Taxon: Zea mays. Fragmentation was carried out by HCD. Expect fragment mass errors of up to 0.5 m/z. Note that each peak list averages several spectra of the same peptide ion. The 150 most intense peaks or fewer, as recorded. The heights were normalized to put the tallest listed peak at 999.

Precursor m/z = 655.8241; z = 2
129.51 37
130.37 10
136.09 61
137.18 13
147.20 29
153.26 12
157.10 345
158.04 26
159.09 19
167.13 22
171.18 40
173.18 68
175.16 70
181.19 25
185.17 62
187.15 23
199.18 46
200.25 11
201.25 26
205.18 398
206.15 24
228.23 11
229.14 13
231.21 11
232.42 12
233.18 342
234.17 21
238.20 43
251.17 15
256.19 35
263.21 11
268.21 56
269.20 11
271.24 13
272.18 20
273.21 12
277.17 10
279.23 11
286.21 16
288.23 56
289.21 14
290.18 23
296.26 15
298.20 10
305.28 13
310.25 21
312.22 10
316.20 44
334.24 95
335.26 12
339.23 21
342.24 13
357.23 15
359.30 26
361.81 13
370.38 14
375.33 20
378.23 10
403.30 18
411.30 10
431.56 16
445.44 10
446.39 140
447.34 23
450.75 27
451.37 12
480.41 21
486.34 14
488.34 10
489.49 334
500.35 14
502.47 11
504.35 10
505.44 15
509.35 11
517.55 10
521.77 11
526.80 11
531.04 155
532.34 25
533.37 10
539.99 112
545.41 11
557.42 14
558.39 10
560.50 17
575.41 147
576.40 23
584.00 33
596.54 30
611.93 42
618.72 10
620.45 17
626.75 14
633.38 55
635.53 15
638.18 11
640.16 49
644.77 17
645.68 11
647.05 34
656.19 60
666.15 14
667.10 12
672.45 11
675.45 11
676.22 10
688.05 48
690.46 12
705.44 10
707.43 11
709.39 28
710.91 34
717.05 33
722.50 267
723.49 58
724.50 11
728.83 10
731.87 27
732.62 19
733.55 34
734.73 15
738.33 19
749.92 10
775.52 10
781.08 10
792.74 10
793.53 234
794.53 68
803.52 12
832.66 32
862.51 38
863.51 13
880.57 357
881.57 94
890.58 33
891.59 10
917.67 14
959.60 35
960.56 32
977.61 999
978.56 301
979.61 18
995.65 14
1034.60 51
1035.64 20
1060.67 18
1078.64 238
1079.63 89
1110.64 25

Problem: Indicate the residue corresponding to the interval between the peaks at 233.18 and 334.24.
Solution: Observed 101.06, residue mass 101.05, matched to threonine (T).

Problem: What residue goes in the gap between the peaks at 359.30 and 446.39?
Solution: Peak-to-peak difference 87.09; matches serine (S), residue mass 87.03.

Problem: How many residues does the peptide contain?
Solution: Its length is 12 residues.

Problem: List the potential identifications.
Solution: TMTPSAFESALR
Match confidence: confident

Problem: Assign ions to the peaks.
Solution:
y1: 175.16
y2: 288.23
y3: 359.30
y4: 446.39
y5: 575.41
y6: 722.50
y7: 793.53
y8: 880.57
y9: 977.61
y9^2: 489.49
y10: 1078.64
y10^2: 539.99
b2: 233.18
b3: 334.24
y1-18: 157.10
y8-18: 862.51
y9-18: 959.60
y10-18^2: 531.04
b3-18: 316.20
a2: 205.18
y4+i: 447.34
y5+i: 576.40
y6+i: 723.49
y7+i: 794.53
y8+i: 881.57
y9+i: 978.56
y10+i: 1079.63

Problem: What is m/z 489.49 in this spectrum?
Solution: The peak at m/z 489.49 comes from y9^2, that is, the last 9 residues (PSAFESALR), charge 2+.

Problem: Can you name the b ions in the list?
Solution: b2 and b3.

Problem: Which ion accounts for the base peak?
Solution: You are looking at y9 at m/z 977.61, which corresponds to the last 9 residues (PSAFESALR), charge 1+.

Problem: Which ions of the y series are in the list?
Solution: y1, y2, y3, y4, y5, y6, y7, y8, y9 and y10.